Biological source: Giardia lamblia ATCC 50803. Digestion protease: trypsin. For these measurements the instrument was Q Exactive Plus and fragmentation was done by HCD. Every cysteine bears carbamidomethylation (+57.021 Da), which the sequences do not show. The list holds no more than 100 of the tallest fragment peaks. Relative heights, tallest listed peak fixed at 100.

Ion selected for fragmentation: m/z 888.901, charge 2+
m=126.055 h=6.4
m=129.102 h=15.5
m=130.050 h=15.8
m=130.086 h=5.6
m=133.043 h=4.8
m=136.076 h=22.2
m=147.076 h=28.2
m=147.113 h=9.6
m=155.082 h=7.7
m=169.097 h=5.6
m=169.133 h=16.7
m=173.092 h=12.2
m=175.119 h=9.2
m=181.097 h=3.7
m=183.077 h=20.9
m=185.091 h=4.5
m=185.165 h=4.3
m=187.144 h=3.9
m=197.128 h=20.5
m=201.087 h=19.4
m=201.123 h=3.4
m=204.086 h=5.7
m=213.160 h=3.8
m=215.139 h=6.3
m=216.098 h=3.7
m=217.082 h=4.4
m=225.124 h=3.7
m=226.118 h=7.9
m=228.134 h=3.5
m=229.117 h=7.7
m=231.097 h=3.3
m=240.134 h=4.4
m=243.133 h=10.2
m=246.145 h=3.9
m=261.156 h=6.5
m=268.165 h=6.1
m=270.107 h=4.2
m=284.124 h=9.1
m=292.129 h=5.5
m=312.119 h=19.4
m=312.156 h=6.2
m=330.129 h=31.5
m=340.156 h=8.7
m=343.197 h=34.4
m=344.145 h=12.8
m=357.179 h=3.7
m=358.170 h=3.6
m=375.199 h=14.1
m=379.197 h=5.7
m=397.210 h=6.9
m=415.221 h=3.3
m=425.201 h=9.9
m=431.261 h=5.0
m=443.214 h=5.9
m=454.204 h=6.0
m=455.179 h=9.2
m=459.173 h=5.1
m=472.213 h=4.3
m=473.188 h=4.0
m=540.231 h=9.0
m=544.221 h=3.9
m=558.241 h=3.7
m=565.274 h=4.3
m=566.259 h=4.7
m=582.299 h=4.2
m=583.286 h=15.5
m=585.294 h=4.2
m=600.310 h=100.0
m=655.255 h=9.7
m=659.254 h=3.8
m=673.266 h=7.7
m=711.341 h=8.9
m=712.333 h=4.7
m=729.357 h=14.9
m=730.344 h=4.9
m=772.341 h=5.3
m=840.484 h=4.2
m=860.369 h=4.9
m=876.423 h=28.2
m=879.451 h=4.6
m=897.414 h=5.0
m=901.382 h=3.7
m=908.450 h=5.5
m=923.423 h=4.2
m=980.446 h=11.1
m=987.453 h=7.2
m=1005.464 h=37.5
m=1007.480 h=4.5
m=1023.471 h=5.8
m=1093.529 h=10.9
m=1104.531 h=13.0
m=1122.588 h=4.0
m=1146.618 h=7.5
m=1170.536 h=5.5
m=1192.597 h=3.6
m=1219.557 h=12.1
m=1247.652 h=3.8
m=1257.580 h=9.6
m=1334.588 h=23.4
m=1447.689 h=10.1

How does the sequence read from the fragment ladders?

The precursor's neutral mass is 1775.787 Da, given m/z 888.901 and charge 2+.

Reading the y ions from the C-terminus, with water plus a proton (19.018) as the start:
y1 147.113: +128.095 = K
y2 261.156: +114.043 = N
y3 375.199: +114.043 = N
y5 600.310: +225.111 = a gap that fits P + Q (order open)
y6 729.357: +129.047 = E
y7 876.423: +147.066 = F
y8 1005.464: +129.041 = E
y9 1104.531: +99.067 = V
y10 1219.557: +115.026 = D
y11 1334.588: +115.031 = D
From the last y ion to the intact peptide (MH+): 442.21 = a stretch of undetermined residues

b ions: N-terminus first, starting mass one proton (1.007):
b2 201.087: +200.080 = a gap that fits A + E (order open)
b3 330.129: +129.042 = E
b4 443.214: +113.085 = L/I
b5 558.241: +115.027 = D
b6 673.266: +115.025 = D
b7 772.341: +99.075 = V
b8 901.382: +129.041 = E

These steps get as far as [200.080 Da]ELDDVEFE[225.111 Da]NNK, leaving the gaps open. L = Leu or Ile.

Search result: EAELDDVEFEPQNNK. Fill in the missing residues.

- EA: calculated 200.080, observed 200.080
- PQ: calculated 225.111, observed 225.111
The peptide's calculated mass is 1775.785 Da.

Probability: 99%
Identified fragments:
- 147.11: y1
- 261.16: y2
- 375.20: y3
- 600.31: y5
- 729.36: y6
- 876.42: y7
- 1005.46: y8
- 1104.53: y9
- 1219.56: y10
- 1334.59: y11
- 201.09: b2
- 330.13: b3
- 443.21: b4
- 558.24: b5
- 673.27: b6
- 772.34: b7
- 901.38: b8
- 129.10: y1-H2O
- 130.09: y1-NH3
- 358.17: y3-NH3
- 583.29: y5-NH3
- 711.34: y6-H2O
- 712.33: y6-NH3
- 987.45: y8-H2O
- 183.08: b2-H2O
- 312.12: b3-H2O
- 425.20: b4-H2O
- 540.23: b5-H2O
- 655.26: b6-H2O
- 173.09: a2
- 415.22: a4
- 201.12: internal LD-CO
- 215.14: internal EL-CO
- 225.12: internal EL-H2O
- 226.12: internal PQ
- 229.12: internal LD
- 243.13: internal EL
- 344.15: internal LDD
- 454.20: internal PQNN
- 459.17: internal DDVE
- 473.19: internal ELDD